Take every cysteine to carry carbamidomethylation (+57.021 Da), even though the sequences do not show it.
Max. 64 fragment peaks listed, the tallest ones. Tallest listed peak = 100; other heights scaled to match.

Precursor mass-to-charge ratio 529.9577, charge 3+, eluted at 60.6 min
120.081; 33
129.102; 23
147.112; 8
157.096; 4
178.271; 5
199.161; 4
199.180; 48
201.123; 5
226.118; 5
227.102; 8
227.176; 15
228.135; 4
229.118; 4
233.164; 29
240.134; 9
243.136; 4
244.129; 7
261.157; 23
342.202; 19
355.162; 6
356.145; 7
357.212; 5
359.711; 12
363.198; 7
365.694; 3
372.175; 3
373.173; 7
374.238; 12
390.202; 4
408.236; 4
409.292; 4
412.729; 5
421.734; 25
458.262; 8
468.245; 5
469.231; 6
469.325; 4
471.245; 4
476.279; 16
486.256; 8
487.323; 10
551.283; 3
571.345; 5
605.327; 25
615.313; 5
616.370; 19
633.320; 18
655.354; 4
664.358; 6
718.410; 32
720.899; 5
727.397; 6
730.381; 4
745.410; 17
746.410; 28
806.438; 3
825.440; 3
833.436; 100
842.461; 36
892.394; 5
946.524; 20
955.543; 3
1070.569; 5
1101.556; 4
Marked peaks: [(147.112, "y(1)"), (374.238, "y(3)"), (487.323, "y(4)"), (616.370, "y(5)"), (745.410, "y(6)"), (842.461, "y(7)"), (421.734, "y(7)++"), (955.543, "y(8)"), (1070.569, "y(9)"), (720.899, "y(12)++"), (261.157, "b(2)"), (390.202, "b(3)"), (633.320, "b(5)"), (746.410, "b(6)"), (1101.556, "b(9)"), (551.283, "b(9)++"), (664.358, "b(11)++"), (129.102, "y(1)-H2O"), (244.129, "y(2)-NH3"), (357.212, "y(3)-NH3"), (727.397, "y(6)-H2O"), (412.729, "y(7)-H2O++"), (615.313, "b(5)-H2O"), (825.440, "b(7)-H2O"), (655.354, "b(11)-H2O++"), (233.164, "a(2)"), (201.123, "internal DI-CO"), (227.102, "internal PE"), (228.135, "internal LN"), (229.118, "internal DI"), (243.136, "internal LE"), (355.162, "internal EKD-H2O"), (356.145, "internal PEE"), (372.175, "internal EEI"), (373.173, "internal EKD"), (469.231, "internal IPEE"), (486.256, "internal LEKD"), (120.081, "immonium F")]
Ranked matches:
1. FLEKDIPEEILNK | 99%
Error: -2.7 ppm
Share of listed intensity explained: 52%
Backbone bonds with an ion: 12 of 12
Precursor neutral mass: 1586.851 Da
Stretches of unproven order: none
Another precursor seems to contribute: LLDLELTSR (2+), giving b(2) 227.176, b(3) 342.202, y(3) 363.198, y(4) 476.279, y(5) 605.327, y(6) 718.410, y(7) 833.436, y(8) 946.524

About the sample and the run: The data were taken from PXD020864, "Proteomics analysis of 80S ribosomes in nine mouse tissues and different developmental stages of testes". The sample under study is from Mus musculus. 80S monosomes isolated; proteins extracted in urea buffer, trypsin digested, desalted on tC18 Sep-Pak; nanoLC (Easy-nLC 1200, PepMap C18 trap and 25 cm analytical column) coupled to Orbitrap Fusion Lumos. Sample details: material: liver; time: adult; extract: 80S ribosome (monosome) proteins. Digested with trypsin. Acquisition: HCD on Orbitrap Fusion Lumos.